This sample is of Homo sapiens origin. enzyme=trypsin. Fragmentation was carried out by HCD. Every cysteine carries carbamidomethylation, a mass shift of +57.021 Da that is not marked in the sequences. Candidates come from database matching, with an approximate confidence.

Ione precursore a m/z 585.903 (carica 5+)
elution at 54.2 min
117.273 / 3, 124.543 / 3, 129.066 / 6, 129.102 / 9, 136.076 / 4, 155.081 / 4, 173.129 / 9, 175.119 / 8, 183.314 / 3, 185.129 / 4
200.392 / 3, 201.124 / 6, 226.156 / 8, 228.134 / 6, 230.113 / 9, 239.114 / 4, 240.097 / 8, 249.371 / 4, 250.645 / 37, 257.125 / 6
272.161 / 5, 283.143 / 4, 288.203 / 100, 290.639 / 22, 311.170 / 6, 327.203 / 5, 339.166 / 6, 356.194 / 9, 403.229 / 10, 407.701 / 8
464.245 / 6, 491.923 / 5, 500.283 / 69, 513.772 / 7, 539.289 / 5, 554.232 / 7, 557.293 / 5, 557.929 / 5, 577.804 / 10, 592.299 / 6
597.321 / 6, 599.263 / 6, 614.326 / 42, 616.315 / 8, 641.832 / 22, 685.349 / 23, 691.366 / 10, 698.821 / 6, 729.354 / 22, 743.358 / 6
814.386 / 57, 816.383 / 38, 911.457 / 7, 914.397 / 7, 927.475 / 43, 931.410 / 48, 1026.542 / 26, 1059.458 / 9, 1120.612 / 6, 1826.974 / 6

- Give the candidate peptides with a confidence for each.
  KPTETQELVQQVLSLATQDSDNPDLR
Conf.: 99%

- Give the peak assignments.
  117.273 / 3 ?, 124.543 / 3 ?, 129.066 / 6 ?, 129.102 / 9 ?, 136.076 / 4 ?, 155.081 / 4 ?, 173.129 / 9 LS-CO internal, 175.119 / 8 y1, 183.314 / 3 ?, 185.129 / 4 LA internal
200.392 / 3 ?, 201.124 / 6 LS internal, 226.156 / 8 b2, 228.134 / 6 VQ internal, 230.113 / 9 TQ internal, 239.114 / 4 ?, 240.097 / 8 ?, 249.371 / 4 ?, 250.645 / 37 y4 2+, 257.125 / 6 QQ internal
272.161 / 5 SLA internal, 283.143 / 4 ?, 288.203 / 100 y2, 290.639 / 22 ?, 311.170 / 6 ?, 327.203 / 5 b3, 339.166 / 6 ?, 356.194 / 9 VQQ internal, 403.229 / 10 y3, 407.701 / 8 b7 2+
464.245 / 6 b8 2+, 491.923 / 5 ?, 500.283 / 69 y4, 513.772 / 7 b9 2+, 539.289 / 5 b5-H2O, 554.232 / 7 ?, 557.293 / 5 b5, 557.929 / 5 ?, 577.804 / 10 b10 2+, 592.299 / 6 ?
597.321 / 6 ?, 599.263 / 6 ?, 614.326 / 42 y5, 616.315 / 8 ?, 641.832 / 22 b11 2+, 685.349 / 23 b6, 691.366 / 10 b12 2+, 698.821 / 6 ?, 729.354 / 22 y6, 743.358 / 6 ?
814.386 / 57 b7, 816.383 / 38 y7, 911.457 / 7 ?, 914.397 / 7 y8-NH3, 927.475 / 43 b8, 931.410 / 48 y8, 1026.542 / 26 b9, 1059.458 / 9 y9, 1120.612 / 6 ?, 1826.974 / 6 ?

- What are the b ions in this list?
  b2, b3, b5, b6, b7, b8, b9, b10, b11 and b12.

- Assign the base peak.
  At m/z 288.203: y2, corresponding to the last 2 residues (LR), charge 1+.

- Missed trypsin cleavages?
  None were missed.

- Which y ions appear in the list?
  y1, y2, y3, y4, y5, y6, y7, y8 and y9.